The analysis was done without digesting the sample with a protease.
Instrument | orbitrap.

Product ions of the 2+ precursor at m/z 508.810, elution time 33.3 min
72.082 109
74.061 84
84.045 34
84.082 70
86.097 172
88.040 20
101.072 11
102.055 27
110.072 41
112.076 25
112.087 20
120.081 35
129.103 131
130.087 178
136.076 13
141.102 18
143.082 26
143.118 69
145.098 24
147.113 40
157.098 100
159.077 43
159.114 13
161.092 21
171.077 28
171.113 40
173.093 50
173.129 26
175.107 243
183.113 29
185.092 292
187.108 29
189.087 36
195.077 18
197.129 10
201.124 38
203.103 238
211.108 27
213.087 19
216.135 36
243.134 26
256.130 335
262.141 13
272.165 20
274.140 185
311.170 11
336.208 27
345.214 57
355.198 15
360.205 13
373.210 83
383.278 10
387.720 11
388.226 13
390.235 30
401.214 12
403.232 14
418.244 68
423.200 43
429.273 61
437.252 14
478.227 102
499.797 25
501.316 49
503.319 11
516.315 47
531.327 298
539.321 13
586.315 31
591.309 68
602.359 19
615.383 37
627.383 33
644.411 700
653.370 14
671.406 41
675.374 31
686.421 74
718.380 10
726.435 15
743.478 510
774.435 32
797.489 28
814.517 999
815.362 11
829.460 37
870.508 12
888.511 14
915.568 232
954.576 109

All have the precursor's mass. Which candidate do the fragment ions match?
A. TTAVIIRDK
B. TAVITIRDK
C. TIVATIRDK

TTAVIIRDK, labeled A.

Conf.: 0.99
Peak labels: [(72.082, "Imm-V"), (74.061, "a1"), (84.082, "Imm-K-NH3"), (86.097, "Imm-L/I"), (88.040, "Imm-D"), (112.087, "Imm-R-NH3"), (129.103, "y1-H2O"), (130.087, "y1-NH3"), (143.118, "int AV-CO"), (145.098, "int TA-CO"), (147.113, "y1"), (171.113, "int AV"), (173.093, "int TA"), (175.107, "a2"), (185.092, "b2-H2O"), (203.103, "b2"), (256.130, "b3-H2O"), (262.141, "y2"), (274.140, "b3"), (345.214, "a4"), (355.198, "b4-H2O"), (373.210, "b4"), (383.278, "int IIR"), (401.214, "y3-NH3"), (418.244, "y3"), (531.327, "y4"), (627.383, "y5-NH3"), (644.411, "y5"), (743.478, "y6"), (797.489, "y7-NH3"), (814.517, "y7"), (870.508, "b8"), (915.568, "y8")]